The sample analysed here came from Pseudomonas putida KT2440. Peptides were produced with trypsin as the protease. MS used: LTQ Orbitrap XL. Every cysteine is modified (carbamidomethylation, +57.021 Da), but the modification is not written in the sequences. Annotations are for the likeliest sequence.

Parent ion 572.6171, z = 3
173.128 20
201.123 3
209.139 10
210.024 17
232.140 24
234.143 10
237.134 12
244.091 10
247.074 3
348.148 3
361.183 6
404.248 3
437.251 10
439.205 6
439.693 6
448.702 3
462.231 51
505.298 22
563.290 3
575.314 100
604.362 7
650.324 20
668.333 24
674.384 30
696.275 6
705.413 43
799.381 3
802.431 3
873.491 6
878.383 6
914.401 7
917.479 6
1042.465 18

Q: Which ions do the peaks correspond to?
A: 232.140: y2 +GR, 361.183: y3 +E, 462.231: y4 +T, 575.314: y5 +L, 674.384: y6 +V, 802.431: y7 +Q, 917.479: y8 +D, 237.134: b2 +HV, 668.333: b7, 799.381: b8 +M, 914.401: b9 +D, 1042.465: b10 +Q, 563.290: b6-H2O, 650.324: b7-H2O, 448.702: b9-H2O++, 209.139: a2, 244.091: internal DQ, 247.074: internal MD

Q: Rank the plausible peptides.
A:
  HVVGSTSMDQVLTEGR (prob. 99%)
Likely also present: QFQHDGVTVTVTGISK (3+), giving 234.143: y2, 404.248: y4, 505.298: y5, 604.362: y6, 705.413: y7